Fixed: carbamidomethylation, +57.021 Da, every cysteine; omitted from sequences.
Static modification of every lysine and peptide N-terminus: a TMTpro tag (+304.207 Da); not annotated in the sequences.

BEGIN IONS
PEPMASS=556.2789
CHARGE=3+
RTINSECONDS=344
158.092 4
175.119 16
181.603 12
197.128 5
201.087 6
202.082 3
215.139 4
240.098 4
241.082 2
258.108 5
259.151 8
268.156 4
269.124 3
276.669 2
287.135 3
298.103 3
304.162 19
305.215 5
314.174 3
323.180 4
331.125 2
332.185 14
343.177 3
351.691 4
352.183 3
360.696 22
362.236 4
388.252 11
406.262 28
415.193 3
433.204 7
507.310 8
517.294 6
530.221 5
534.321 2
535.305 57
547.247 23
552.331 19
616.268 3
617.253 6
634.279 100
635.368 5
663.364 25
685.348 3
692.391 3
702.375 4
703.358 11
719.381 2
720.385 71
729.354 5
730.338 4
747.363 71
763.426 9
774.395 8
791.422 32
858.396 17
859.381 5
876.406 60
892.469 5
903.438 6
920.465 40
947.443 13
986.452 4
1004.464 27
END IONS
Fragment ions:
y5 634.279
y6 747.363
b4 720.385
y7 876.406
b2 535.305
b6 920.465
b5 791.422
b1 406.262
y9 1004.464
b3 663.364
y4 547.247
y2 304.162
y7-H2O 858.396
y1 175.119
y8 947.443
b4-NH3 703.358
a5 763.426
b5-NH3 774.395
a2 507.310
y3 433.204
internal-AE 201.087
y5-NH3 617.253
b6-NH3 903.438
b2-H2O 517.294
internal-EQ 258.108
y4-NH3 530.221
tag ion 305.215
y7-NH3 859.381
y6-H2O 729.354
a6 892.469
a3 635.368
b4-H2O 702.375
y1-NH3 158.092
y6-NH3 730.338
internal-EQ-H2O 240.098
y9-H2O 986.452
y5-H2O 616.268
y2-NH3 287.135
internal-SN 202.082
a4 692.391
y3-H2O 415.193
internal-SNE 331.125
Hits:
- TEQGAELSNEER (confidence 99%)
Modified residues: only the fixed ones
Formula: C61[13C]7H112N18[15N]2O28
Calculated monoisotopic mass: 1665.8130 Da
Precursor error: +1.1 ppm
Cleavages seen: 11 of 11
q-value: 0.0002
Neutral mass: 1665.815 Da
Cleavage: one end was not made by the enzyme
Residues the ladder does not order: none

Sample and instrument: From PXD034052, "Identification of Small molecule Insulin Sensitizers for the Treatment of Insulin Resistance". Material from Mus musculus was analysed. Sample details: multiplex: pooled TMTpro-16plex channels of mixed experimental conditions. The proteins were cleaved with trypsin. How were the spectra acquired? On Orbitrap Eclipse, using HCD.